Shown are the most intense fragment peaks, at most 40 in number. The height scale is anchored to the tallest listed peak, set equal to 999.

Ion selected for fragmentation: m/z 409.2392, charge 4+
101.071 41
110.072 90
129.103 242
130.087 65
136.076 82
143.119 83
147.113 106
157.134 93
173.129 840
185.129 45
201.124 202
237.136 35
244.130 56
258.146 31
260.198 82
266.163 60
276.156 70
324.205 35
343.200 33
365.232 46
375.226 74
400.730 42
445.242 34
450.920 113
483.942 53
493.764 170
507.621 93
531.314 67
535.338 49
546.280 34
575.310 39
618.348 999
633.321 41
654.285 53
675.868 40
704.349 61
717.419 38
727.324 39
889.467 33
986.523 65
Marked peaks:
- 147.11: y1
- 260.20: y2
- 575.31: y5
- 704.35: y6
- 889.47: y8
- 445.24: y8^2
- 986.52: y9
- 493.76: y9^2
- 450.92: y12^3
- 483.94: y13^3
- 507.62: y14^3
- 185.13: b2
- 129.10: y1-H2O
- 130.09: y1-NH3
- 157.13: a2
- 365.23: int(VHK)
- 110.07: imm H
Candidates, best first:
- LAVHKVPGKEDAELK | 99%
Calculated mass: 1632.9199 Da
Precursor mass error: +4.8 ppm
Explained intensity: 32%
Bond coverage: 9 of 14
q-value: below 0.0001
Source protein: Glutaredoxin-related protein (DEACI_1336, A0A8S0W7Q1)
Residues: 62-76
Neutral mass: 1632.928 Da

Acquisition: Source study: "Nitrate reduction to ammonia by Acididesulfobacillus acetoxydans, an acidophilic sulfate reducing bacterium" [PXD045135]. This one is from Acididesulfobacillus acetoxydans. Digest: trypsin. These are HCD spectra acquired on Orbitrap Exploris 480.